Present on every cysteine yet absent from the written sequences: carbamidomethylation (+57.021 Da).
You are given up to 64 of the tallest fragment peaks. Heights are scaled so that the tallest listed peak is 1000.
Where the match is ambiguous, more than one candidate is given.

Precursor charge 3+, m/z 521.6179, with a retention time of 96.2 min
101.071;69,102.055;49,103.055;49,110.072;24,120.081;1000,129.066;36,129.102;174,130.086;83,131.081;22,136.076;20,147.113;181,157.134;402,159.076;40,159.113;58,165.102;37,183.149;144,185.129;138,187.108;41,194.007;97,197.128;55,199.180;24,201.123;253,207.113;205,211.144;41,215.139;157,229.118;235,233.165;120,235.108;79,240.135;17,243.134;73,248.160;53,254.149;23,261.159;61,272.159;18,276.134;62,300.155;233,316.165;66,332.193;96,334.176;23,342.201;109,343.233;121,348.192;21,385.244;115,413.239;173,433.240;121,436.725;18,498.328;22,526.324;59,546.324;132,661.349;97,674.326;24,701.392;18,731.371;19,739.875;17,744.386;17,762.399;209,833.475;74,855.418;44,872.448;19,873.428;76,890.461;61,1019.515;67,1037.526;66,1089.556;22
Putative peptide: ALDIIFQTDLTGQK, high
Mods: none | Monoisotopic mass: 1561.8352 Da | Bond coverage: 11 of 13 | Observed mass: 1561.832 Da
Identified fragments:
Q immonium: 101.071
F immonium: 120.081
y1-H2O: 129.102
y1-NH3: 130.086
internal-TG-CO: 131.081
y1: 147.113
a2: 157.134
internal-TG: 159.076
b2: 185.129
internal-LT-H2O: 197.128
internal-LD-CO: 201.123
internal-LT: 215.139
internal-LD: 229.118
internal-IF-CO: 233.165
internal-IF: 261.159
a3: 272.159
internal-FQ: 276.134
b3: 300.155
y3: 332.193
internal-LDI: 342.201
a4: 385.244
b4: 413.239
y4: 433.240
y8-H2O++: 436.725
a5: 498.328
b5: 526.324
y5: 546.324
y6: 661.349
y7-H2O: 744.386
y7: 762.399
y8-H2O: 872.448
y8-NH3: 873.428
y8: 890.461
y9-H2O: 1019.515
y9: 1037.526

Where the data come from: Sample: Homo sapiens. Conditions of this sample: extract: depleted plasma, basic reversed-phase peptide fraction; fraction: 6. Fragmentation used: HCD.